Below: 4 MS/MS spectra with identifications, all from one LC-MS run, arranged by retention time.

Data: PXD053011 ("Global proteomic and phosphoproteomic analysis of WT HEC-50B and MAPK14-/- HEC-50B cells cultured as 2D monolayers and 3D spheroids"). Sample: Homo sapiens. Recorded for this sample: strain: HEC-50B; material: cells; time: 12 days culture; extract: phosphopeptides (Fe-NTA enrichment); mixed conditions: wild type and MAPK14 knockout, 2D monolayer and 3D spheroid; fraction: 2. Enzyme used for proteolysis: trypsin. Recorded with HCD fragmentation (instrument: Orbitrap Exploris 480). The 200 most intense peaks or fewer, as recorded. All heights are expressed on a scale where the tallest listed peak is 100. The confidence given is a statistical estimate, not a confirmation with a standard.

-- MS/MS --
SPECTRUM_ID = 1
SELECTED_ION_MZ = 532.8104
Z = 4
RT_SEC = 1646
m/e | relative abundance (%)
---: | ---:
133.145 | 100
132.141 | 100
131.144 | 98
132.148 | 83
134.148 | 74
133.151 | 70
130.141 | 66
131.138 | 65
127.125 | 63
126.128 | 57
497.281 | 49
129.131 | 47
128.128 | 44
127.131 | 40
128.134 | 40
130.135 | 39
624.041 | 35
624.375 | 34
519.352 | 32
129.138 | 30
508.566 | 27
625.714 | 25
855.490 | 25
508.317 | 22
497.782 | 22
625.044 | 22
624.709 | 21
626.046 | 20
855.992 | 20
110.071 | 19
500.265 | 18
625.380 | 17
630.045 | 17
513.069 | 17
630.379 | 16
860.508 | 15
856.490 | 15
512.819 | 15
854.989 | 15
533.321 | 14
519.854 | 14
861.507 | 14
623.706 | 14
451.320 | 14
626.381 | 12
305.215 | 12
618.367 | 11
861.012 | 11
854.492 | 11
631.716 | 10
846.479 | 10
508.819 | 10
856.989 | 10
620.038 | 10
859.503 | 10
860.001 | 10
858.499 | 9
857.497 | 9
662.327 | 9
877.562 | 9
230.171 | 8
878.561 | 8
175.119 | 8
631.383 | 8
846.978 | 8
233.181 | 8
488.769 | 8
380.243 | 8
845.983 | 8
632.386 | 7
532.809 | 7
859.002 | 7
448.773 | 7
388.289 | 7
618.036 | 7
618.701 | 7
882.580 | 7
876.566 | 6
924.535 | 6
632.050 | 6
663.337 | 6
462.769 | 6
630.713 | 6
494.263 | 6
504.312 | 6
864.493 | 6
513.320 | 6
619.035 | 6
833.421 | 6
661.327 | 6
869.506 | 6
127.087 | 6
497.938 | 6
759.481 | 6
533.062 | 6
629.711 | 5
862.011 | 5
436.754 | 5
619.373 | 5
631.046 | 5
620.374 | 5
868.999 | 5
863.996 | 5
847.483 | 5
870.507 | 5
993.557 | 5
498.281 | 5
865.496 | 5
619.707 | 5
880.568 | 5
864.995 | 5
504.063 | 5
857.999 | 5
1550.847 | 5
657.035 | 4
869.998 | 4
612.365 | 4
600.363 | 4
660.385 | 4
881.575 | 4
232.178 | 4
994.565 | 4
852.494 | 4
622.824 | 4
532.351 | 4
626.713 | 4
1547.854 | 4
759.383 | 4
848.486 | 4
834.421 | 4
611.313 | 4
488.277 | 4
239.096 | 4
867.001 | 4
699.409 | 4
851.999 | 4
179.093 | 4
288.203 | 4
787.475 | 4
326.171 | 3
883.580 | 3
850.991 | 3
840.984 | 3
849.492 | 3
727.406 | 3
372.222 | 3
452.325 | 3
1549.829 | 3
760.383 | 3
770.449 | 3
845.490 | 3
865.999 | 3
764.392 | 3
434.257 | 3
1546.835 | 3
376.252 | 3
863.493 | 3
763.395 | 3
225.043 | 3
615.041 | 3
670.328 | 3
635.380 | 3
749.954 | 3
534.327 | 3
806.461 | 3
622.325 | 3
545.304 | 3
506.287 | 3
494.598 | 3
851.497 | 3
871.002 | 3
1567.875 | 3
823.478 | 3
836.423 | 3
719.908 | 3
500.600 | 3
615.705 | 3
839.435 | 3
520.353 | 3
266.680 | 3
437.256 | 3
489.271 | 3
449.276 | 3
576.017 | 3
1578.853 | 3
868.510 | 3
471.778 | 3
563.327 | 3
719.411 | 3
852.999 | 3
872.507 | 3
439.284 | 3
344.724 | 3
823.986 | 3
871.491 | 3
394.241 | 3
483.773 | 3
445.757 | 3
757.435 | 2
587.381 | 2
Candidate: (tmtpro)-ARPSAHS(ph)PGK(tmtpro)K(tmtpro)
Estimated probability: 0.99
Peak annotations:
immonium H: 110.071
tag reporter: 126.128
tag reporter: 127.125
tag reporter: 127.131
tag reporter: 128.128
tag reporter: 128.134
tag reporter: 129.131
tag reporter: 129.138
tag reporter: 130.135
tag reporter: 130.141
tag reporter: 131.138
tag reporter: 131.144
tag reporter: 132.141
tag reporter: 132.148
tag reporter: 133.145
tag reporter: 133.151
tag reporter: 134.148
b2++: 266.680
intact tag: 305.215
b1: 376.252
b5++: 394.241
y1: 451.320
y1 isotope: 452.325
b6++: 462.769
b7-H3PO4++: 497.281
b7-H3PO4++ isotope: 497.782
b7-H3PO4++ 2nd isotope: 498.281
precursor-H3PO4++++: 508.317
precursor-H3PO4++++ isotope: 508.566
precursor-H3PO4++++ 2nd isotope: 508.819
y4++: 519.352
y4++ isotope: 519.854
y4++ 2nd isotope: 520.353
precursor++++: 532.809
precursor++++ isotope: 533.062
internal-PGK(tmtpro): 587.381
b4-NH3: 699.409
y9-H3PO4++: 749.954
a5: 759.481
b5-NH3: 770.449
b5: 787.475
b6: 924.535
b7-H3PO4: 993.557
b7-H3PO4 isotope: 994.565
y9-H2O: 1578.853

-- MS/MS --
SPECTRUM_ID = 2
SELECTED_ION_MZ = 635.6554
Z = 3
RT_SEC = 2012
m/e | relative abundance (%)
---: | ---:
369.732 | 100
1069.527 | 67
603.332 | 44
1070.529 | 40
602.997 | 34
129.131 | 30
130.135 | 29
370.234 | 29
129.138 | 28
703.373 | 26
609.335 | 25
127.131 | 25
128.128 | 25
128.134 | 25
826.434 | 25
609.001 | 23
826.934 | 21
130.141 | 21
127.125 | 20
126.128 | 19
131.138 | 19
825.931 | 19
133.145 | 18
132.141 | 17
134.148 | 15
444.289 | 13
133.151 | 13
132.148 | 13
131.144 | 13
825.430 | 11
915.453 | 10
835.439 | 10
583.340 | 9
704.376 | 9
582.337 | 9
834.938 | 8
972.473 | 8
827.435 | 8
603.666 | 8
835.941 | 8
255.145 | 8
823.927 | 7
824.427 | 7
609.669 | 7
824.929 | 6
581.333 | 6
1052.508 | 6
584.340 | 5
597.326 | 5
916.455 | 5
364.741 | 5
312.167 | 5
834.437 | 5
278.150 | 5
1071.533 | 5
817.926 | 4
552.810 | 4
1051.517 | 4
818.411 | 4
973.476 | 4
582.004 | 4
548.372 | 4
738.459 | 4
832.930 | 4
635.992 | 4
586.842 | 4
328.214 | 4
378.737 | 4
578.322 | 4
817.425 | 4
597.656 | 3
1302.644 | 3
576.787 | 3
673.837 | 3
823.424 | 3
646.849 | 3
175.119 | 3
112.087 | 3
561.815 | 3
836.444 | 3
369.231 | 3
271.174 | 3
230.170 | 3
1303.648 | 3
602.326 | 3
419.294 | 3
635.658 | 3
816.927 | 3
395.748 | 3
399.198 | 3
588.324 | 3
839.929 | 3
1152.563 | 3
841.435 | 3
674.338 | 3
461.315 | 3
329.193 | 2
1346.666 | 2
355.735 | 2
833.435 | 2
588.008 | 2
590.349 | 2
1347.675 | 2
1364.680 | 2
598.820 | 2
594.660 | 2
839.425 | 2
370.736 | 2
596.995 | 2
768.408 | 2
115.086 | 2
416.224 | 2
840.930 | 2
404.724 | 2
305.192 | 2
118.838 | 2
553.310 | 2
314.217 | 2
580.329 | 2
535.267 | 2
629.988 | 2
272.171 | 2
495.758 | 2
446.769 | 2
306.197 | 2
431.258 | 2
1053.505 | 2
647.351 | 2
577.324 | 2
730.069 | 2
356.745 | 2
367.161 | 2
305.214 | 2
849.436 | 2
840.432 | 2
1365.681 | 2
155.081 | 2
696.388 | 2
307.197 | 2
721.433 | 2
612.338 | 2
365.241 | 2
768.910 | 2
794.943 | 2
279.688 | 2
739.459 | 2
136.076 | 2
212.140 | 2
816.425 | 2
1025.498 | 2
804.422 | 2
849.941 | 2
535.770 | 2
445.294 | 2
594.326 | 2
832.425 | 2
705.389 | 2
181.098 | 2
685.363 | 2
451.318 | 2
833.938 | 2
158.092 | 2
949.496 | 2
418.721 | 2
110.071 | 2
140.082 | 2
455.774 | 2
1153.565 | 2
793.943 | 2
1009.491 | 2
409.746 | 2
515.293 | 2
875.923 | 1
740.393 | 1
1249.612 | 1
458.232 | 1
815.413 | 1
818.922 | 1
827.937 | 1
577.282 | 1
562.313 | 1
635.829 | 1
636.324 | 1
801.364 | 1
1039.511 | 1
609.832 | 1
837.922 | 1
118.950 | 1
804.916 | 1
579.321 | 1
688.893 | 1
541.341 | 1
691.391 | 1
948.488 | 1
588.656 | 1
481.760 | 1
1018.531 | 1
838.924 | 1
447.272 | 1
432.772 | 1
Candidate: (tmtpro)-RPPT(ph)PGPDTSVSGPR
Estimated probability: 0.99
Peak annotations:
immonium R-NH3: 112.087
tag reporter: 126.128
tag reporter: 127.125
tag reporter: 127.131
tag reporter: 128.128
tag reporter: 128.134
tag reporter: 129.131
tag reporter: 129.138
tag reporter: 130.135
tag reporter: 130.141
tag reporter: 131.138
tag reporter: 131.144
tag reporter: 132.141
tag reporter: 132.148
tag reporter: 133.145
tag reporter: 133.151
tag reporter: 134.148
internal-PG: 155.081
y1-NH3: 158.092
y1: 175.119
y2-NH3: 255.145
b2-NH3++: 271.174
y2: 272.171
b2++: 279.688
intact tag: 305.214
y3-NH3: 312.167
b3++: 328.214
y3: 329.193
internal-PGPD: 367.161
b4-H3PO4++: 369.732
b4-H3PO4++ isotope: 370.234
b4-H3PO4++ 2nd isotope: 370.736
y4-NH3: 399.198
y4: 416.224
b4++: 418.721
b6-H3PO4++: 446.769
b6-H3PO4++ isotope: 447.272
y9++: 458.232
b1: 461.315
b6++: 495.758
y5: 515.293
y11++: 535.267
y11++ isotope: 535.770
b2-NH3: 541.341
b8-H3PO4++: 552.810
b8-H3PO4++ isotope: 553.310
y12-H3PO4++: 576.787
y6: 602.326
precursor-H3PO4+++: 602.997
b9-H3PO4++: 603.332
precursor+++: 635.658
precursor+++ isotope: 635.992
precursor+++ 2nd isotope: 636.324
b10-H3PO4++: 646.849
b10-H3PO4++ isotope: 647.351
y14-H3PO4++: 673.837
y14-H3PO4++ isotope: 674.338
y7-H2O: 685.363
b11-H3PO4++: 696.388
y7: 703.373
y7 isotope: 704.376
b4-H3PO4: 738.459
b4-H3PO4 isotope: 739.459
b13-H3PO4++: 768.408
b13-H3PO4++ isotope: 768.910
y9: 915.453
y9 isotope: 916.455
y10: 972.473
y10 isotope: 973.476
y11-H2O: 1051.517
y11-NH3: 1052.508
y11-NH3 isotope: 1053.505
y11: 1069.527
y11 isotope: 1070.529
y11 2nd isotope: 1071.533
y12-H3PO4: 1152.563
y12-H3PO4 isotope: 1153.565
y13-H3PO4: 1249.612
y14-H3PO4: 1346.666
y14-H3PO4 isotope: 1347.675

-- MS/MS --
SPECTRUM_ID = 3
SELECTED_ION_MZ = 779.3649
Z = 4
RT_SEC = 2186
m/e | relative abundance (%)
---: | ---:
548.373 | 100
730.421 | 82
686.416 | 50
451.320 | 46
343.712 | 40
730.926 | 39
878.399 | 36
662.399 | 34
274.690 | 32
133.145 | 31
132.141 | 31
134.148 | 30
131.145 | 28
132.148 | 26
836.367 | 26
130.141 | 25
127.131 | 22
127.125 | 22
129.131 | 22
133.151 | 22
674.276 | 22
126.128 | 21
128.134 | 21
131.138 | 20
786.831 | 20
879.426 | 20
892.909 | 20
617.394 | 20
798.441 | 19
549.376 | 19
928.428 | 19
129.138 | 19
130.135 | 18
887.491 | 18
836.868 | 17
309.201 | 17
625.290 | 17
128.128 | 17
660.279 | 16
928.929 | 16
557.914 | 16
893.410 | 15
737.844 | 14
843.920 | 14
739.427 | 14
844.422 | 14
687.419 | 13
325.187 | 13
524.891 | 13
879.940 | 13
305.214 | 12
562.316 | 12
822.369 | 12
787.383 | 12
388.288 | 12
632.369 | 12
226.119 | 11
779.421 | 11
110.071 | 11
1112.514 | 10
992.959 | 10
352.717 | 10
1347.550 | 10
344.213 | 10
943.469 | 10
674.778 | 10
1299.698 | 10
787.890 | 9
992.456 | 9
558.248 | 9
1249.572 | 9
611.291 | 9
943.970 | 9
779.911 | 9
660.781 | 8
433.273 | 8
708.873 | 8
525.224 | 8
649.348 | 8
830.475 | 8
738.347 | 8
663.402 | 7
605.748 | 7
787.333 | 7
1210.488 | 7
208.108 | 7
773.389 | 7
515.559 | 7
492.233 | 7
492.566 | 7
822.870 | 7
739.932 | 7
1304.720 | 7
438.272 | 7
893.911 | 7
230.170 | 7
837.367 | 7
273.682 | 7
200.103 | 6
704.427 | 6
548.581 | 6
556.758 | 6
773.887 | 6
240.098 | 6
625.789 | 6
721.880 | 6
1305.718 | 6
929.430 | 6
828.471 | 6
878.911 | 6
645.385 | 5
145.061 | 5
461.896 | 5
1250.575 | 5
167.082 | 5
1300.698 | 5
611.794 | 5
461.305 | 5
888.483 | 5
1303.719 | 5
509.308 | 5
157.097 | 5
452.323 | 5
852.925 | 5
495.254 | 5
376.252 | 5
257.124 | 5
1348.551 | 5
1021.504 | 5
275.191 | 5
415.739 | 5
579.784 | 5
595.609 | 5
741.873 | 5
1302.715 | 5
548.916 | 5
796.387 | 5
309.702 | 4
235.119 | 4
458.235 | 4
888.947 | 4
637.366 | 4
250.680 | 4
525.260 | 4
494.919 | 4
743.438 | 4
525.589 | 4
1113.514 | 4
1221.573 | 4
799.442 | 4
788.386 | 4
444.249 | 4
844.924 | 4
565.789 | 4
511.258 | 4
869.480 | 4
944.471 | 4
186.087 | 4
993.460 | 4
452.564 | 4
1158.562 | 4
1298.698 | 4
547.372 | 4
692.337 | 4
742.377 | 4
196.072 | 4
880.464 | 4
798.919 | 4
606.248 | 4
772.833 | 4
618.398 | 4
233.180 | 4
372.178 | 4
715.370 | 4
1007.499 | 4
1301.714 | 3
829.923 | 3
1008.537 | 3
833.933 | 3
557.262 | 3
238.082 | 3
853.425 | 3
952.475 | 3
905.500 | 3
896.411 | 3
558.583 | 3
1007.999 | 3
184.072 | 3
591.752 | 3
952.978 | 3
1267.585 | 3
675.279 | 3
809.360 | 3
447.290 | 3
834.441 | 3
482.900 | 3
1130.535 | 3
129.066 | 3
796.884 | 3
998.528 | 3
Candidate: (tmtpro)-QESC(cam)S(ph)PHHPQVLAQQGSGSS(ph)PK(tmtpro)
Estimated probability: 0.98
Peak annotations:
immonium H: 110.071
tag reporter: 126.128
tag reporter: 127.125
tag reporter: 127.131
tag reporter: 128.128
tag reporter: 128.134
tag reporter: 129.131
tag reporter: 129.138
tag reporter: 130.135
tag reporter: 130.141
tag reporter: 131.138
tag reporter: 131.145
tag reporter: 132.141
tag reporter: 132.148
tag reporter: 133.145
tag reporter: 133.151
tag reporter: 134.148
internal-GS: 145.061
internal-QG: 186.087
internal-AQ: 200.103
internal-PQ: 226.119
internal-PH: 235.119
internal-QQ: 257.124
y2++: 274.690
y2++ isotope: 275.191
intact tag: 305.214
y3-H3PO4++: 309.201
y3-H3PO4++ isotope: 309.702
internal-PQV: 325.187
y4-H3PO4++: 352.717
internal-PHH: 372.178
b1: 433.273
internal-PQVL: 438.272
y1: 451.320
y1 isotope: 452.323
internal-PQVLA: 509.308
b10+++: 524.891
b10+++ isotope: 525.224
y2: 548.373
y2 isotope: 549.376
b7-H3PO4++: 556.758
b7-H3PO4++ isotope: 557.262
b11+++: 557.914
b11+++ isotope: 558.248
b11+++ 2nd isotope: 558.583
b2: 562.316
b12+++: 595.609
b7++: 605.748
b7++ isotope: 606.248
y3-H3PO4: 617.394
y3-H3PO4 isotope: 618.398
b8-H3PO4++: 625.290
b8-H3PO4++ isotope: 625.789
internal-PQVLAQ: 637.366
b3: 649.348
b8++: 674.276
b8++ isotope: 674.778
b8++ 2nd isotope: 675.279
y4-H3PO4: 704.427
y3: 715.370
b10-H3PO4++: 737.844
b10-H3PO4++ isotope: 738.347
b10++: 786.831
b10++ isotope: 787.333
b11-H3PO4++: 787.383
b11-H3PO4++ isotope: 787.890
b11-H3PO4++ 2nd isotope: 788.386
b11++: 836.367
b11++ isotope: 836.868
b11++ 2nd isotope: 837.367
b12-H3PO4++: 843.920
b12-H3PO4++ isotope: 844.422
b12-H3PO4++ 2nd isotope: 844.924
b5-H3PO4: 878.399
b12++: 892.909
b12++ isotope: 893.410
b12++ 2nd isotope: 893.911
y7-H3PO4: 905.500
b13++: 928.428
b13++ isotope: 928.929
b13++ 2nd isotope: 929.430
b14-H3PO4++: 943.469
b14-H3PO4++ isotope: 943.970
b14-H3PO4++ 2nd isotope: 944.471
b14++: 992.456
b14++ isotope: 992.959
b14++ 2nd isotope: 993.460
b15-H3PO4++: 1007.499
b15-H3PO4++ isotope: 1007.999
y16++: 1021.504
b7-H3PO4: 1112.514
b7-H3PO4 isotope: 1113.514
b7: 1210.488
b8-H3PO4: 1249.572
b8-H3PO4 isotope: 1250.575
b8: 1347.550
b8 isotope: 1348.551

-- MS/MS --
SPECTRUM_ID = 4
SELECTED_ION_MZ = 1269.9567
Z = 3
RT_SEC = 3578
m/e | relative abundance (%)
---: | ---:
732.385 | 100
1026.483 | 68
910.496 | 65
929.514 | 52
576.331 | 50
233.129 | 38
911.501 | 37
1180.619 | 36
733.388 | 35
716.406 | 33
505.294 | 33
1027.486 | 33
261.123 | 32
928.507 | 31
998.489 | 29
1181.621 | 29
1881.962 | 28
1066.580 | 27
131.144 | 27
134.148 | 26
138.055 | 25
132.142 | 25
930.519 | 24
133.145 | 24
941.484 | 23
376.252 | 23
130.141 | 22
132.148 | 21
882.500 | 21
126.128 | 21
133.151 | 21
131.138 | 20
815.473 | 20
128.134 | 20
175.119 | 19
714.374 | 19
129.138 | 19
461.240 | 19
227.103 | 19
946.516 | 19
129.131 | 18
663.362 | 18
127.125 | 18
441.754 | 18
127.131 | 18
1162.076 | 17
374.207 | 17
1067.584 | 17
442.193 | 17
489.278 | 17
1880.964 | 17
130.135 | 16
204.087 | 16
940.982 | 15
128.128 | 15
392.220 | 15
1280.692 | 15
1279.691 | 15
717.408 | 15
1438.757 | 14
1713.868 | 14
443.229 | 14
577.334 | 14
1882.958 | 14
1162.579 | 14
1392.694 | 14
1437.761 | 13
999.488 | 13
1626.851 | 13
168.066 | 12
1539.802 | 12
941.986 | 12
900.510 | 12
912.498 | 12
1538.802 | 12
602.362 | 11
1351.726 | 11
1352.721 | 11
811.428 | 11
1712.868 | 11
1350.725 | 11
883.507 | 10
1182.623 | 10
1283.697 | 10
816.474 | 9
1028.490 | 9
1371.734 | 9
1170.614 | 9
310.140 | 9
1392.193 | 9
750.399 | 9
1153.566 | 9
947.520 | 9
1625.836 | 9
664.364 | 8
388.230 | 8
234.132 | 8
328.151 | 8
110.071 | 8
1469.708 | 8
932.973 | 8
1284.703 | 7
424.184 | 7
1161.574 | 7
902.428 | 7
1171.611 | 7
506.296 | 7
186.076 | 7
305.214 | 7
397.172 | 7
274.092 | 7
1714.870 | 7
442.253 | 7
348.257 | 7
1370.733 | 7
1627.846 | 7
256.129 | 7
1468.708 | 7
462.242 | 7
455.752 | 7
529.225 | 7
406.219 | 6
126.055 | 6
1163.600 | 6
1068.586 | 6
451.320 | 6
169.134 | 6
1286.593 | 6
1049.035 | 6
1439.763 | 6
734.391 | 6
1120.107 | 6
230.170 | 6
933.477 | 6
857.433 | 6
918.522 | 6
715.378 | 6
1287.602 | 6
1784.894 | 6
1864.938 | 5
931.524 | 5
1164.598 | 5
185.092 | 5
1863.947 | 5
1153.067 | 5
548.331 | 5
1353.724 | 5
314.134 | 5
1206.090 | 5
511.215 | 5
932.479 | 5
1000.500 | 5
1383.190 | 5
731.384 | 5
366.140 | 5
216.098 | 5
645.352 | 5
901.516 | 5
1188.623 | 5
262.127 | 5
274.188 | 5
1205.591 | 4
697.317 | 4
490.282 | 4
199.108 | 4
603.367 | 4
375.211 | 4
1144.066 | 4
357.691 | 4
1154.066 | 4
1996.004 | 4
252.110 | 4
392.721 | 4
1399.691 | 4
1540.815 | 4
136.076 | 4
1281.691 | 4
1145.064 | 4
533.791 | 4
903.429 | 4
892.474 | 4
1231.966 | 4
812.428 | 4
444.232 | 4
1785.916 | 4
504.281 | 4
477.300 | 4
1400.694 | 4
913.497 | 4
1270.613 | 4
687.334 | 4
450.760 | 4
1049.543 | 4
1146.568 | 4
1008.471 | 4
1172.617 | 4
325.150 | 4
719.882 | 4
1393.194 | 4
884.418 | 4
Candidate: (tmtpro)-AEASS(ph)PVPYLSPETNPASSTSAVNHNVNLTNVR
Estimated probability: 0.98
Peak annotations:
immonium H: 110.071
tag reporter: 126.128
tag reporter: 127.125
tag reporter: 127.131
tag reporter: 128.128
tag reporter: 128.134
tag reporter: 129.131
tag reporter: 129.138
tag reporter: 130.135
tag reporter: 130.141
tag reporter: 131.138
tag reporter: 131.144
tag reporter: 132.142
tag reporter: 132.148
tag reporter: 133.145
tag reporter: 133.151
tag reporter: 134.148
immonium Y: 136.076
y1: 175.119
internal-SP: 185.092
internal-PE-CO: 199.108
internal-TN: 216.098
internal-PE: 227.103
internal-PY-CO: 233.129
internal-PY-CO isotope: 234.132
internal-NH: 252.110
internal-PAS: 256.129
internal-PY: 261.123
internal-PY isotope: 262.127
y2: 274.188
intact tag: 305.214
internal-PET-H2O: 310.140
internal-SPE: 314.134
internal-PET: 328.151
a1: 348.257
internal-PYL: 374.207
internal-PYL isotope: 375.211
b1: 376.252
y3: 388.230
internal-PETN: 442.193
internal-PYLS: 461.240
internal-PYLS isotope: 462.242
a2: 477.300
y4: 489.278
y4 isotope: 490.282
b2: 505.294
b2 isotope: 506.296
y9++: 533.791
a3: 548.331
b3: 576.331
b3 isotope: 577.334
y5: 602.362
y5 isotope: 603.367
b4-H2O: 645.352
b4: 663.362
b4 isotope: 664.364
internal-PYLSPE: 687.334
y6: 716.406
y6 isotope: 717.408
b5-H3PO4: 732.385
b5-H3PO4 isotope: 733.388
b5-H3PO4 2nd isotope: 734.391
y7: 815.473
y7 isotope: 816.474
b7-H3PO4: 928.507
y8: 929.514
y8 isotope: 930.519
y8 2nd isotope: 931.524
y18++: 940.982
y18++ isotope: 941.484
y18++ 2nd isotope: 941.986
a7: 998.489
a7 isotope: 999.488
b7-H2O: 1008.471
b7: 1026.483
b7 isotope: 1027.486
b7 2nd isotope: 1028.490
y9: 1066.580
y9 isotope: 1067.584
y9 2nd isotope: 1068.586
y22-NH3++: 1153.067
y22-NH3++ isotope: 1153.566
y22-NH3++ 2nd isotope: 1154.066
y22++: 1161.574
y22++ isotope: 1162.076
y22++ 2nd isotope: 1162.579
y10-NH3: 1163.600
y10-NH3 isotope: 1164.598
y10: 1180.619
y10 isotope: 1181.621
y10 2nd isotope: 1182.623
b9-H3PO4: 1188.623
y11: 1279.691
y11 isotope: 1280.692
y11 2nd isotope: 1281.691
b9: 1286.593
b9 isotope: 1287.602
y12: 1350.725
y12 isotope: 1351.726
y12 2nd isotope: 1352.721
y12 3rd isotope: 1353.724
y26-NH3++: 1383.190
b10: 1399.691
b10 isotope: 1400.694
y13: 1437.761
y13 isotope: 1438.757
y13 2nd isotope: 1439.763
b11-H2O: 1468.708
b11-H2O isotope: 1469.708
y14: 1538.802
y14 isotope: 1539.802
y14 2nd isotope: 1540.815
y15: 1625.836
y15 isotope: 1626.851
y15 2nd isotope: 1627.846
y16: 1712.868
y16 isotope: 1713.868
y16 2nd isotope: 1714.870
y18-NH3: 1863.947
y18-NH3 isotope: 1864.938
y18: 1880.964
y18 isotope: 1881.962
y18 2nd isotope: 1882.958